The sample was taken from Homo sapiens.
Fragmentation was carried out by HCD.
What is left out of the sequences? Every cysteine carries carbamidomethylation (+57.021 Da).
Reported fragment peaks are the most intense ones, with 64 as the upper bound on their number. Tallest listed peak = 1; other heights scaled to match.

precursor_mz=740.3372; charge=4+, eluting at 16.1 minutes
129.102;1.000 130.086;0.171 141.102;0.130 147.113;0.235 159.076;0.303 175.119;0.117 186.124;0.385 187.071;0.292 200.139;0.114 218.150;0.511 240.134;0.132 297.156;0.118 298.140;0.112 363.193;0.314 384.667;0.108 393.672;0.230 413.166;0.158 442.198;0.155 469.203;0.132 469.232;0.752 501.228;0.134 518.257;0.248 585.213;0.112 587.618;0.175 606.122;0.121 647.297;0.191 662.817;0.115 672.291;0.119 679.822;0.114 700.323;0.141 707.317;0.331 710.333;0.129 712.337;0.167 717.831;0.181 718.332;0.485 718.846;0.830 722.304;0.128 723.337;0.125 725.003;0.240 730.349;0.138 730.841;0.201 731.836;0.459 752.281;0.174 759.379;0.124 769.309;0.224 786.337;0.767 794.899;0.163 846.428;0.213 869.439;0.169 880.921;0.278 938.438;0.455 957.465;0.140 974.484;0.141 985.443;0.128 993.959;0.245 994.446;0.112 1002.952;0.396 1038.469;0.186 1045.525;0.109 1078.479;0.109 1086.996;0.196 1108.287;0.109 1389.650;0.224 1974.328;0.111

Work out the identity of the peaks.
147.113 = y1 +K, 218.150 = y2 +A, 518.257 = y6, 647.297 = y7 +E, 718.332 = y8 +A, 846.428 = y9 +K, 974.484 = y10 +Q, 1045.525 = y11 +A, 1389.650 = y14 +TDQ, 759.379 = y15^2+ +K, 794.899 = y16^2+ +A, 880.921 = y18^2+ +GD, 587.618 = y18^3+, 938.438 = y19^2+ +N(deam), 1002.952 = y20^2+ +E, 1038.469 = y21^2+ +A, 1086.996 = y22^2+ +P, 725.003 = y22^3+, 187.071 = b2 +DA, 501.228 = b5 +GKE, 672.291 = b7 +GN, 786.337 = b8 +N, 393.672 = b8^2+, 442.198 = b9^2+ +P, 129.102 = y1-H2O, 130.086 = y1-NH3, 200.139 = y2-H2O, 700.323 = y8-H2O, 957.465 = y10-NH3, 993.959 = y20-H2O^2+, 994.446 = y20-NH3^2+, 1078.479 = y22-NH3^2+, 769.309 = b8-NH3, 384.667 = b8-H2O^2+, 469.203 = b10-NH3^2+, 159.076 = a2, 186.124 = internal GK, 298.140 = internal PAE, 413.166 = internal PAEN(deam), 585.213 = internal PAEN(deam)GD

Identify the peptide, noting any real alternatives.
DAGKEGNNPAEN(deam)GDAKTDQAQKAEGAGDAK
Confidence in the match: firm, 99%